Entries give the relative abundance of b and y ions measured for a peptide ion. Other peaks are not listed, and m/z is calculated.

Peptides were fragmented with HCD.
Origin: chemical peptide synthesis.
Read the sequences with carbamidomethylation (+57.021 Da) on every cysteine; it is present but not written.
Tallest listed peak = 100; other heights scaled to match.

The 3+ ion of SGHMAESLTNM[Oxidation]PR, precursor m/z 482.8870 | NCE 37
175.119 [35] = y(1)
272.172 [61] = y(2)
282.120 [100] = b(3)
307.124 [4] = b(6)^2
413.160 [39] = b(4)
419.207 [23] = y(3)
484.197 [50] = b(5)
533.250 [56] = y(4)
613.240 [31] = b(6)
634.298 [74] = y(5)
700.272 [35] = b(7)
747.382 [6] = y(6)

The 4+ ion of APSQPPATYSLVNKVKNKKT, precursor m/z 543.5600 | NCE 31
120.066 [20] = y(1)
169.097 [10] = b(2)
248.160 [10] = y(2)
256.129 [3] = b(3)
376.255 [2] = y(3)
384.188 [24] = b(4)
391.256 [2] = y(10)^3
420.266 [7] = y(11)^3
474.621 [13] = y(12)^3
480.303 [8] = y(8)^2
481.241 [23] = b(5)
490.298 [3] = y(4)
508.303 [5] = y(13)^3
529.838 [34] = y(9)^2
564.333 [4] = y(15)^3
578.293 [5] = b(6)
586.380 [31] = y(10)^2
596.684 [42] = y(16)^3
618.393 [5] = y(5)
629.896 [100] = y(11)^2
649.330 [31] = b(7)
711.427 [42] = y(12)^2
717.462 [5] = y(6)
750.378 [28] = b(8)
761.951 [24] = y(13)^2
797.470 [6] = y(14)^2
845.996 [9] = y(15)^2
894.523 [13] = y(16)^2
913.441 [4] = b(9)
959.600 [4] = y(8)
1000.473 [2] = b(10)
1058.668 [2] = y(9)

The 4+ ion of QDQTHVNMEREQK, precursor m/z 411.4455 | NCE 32
147.113 [46] = y(1)
244.093 [38] = b(2)
275.171 [19] = y(2)
280.661 [13] = y(4)^2
345.182 [10] = y(5)^2
372.151 [2] = b(3)
390.861 [71] = y(9)^3
410.703 [36] = y(6)^2
424.544 [38] = y(10)^3
456.870 [2] = b(11)^3
467.724 [100] = y(7)^2
499.556 [25] = b(12)^3
505.572 [15] = y(12)^3
517.258 [97] = y(8)^2
560.315 [18] = y(4)
585.788 [58] = y(9)^2
610.258 [8] = b(5)
620.280 [5] = b(10)^2
636.312 [42] = y(10)^2
684.802 [5] = b(11)^2
689.358 [32] = y(5)
820.398 [27] = y(6)
934.441 [50] = y(7)
1033.510 [19] = y(8)

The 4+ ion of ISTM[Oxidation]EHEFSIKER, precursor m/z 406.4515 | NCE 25
175.119 [2] = y(1)
201.123 [3] = b(2)
216.632 [1] = y(3)^2
273.174 [1] = y(4)^2
304.162 [2] = y(2)
316.690 [2] = y(5)^2
390.224 [5] = y(6)^2
432.257 [6] = y(3)
441.212 [7] = y(10)^3
454.745 [2] = y(7)^2
474.894 [27] = y(11)^3
503.905 [100] = y(12)^3
523.275 [6] = y(8)^2
587.796 [9] = y(9)^2
632.373 [3] = y(5)
661.314 [22] = y(10)^2
711.838 [2] = y(11)^2
779.441 [2] = y(6)
908.484 [1] = y(7)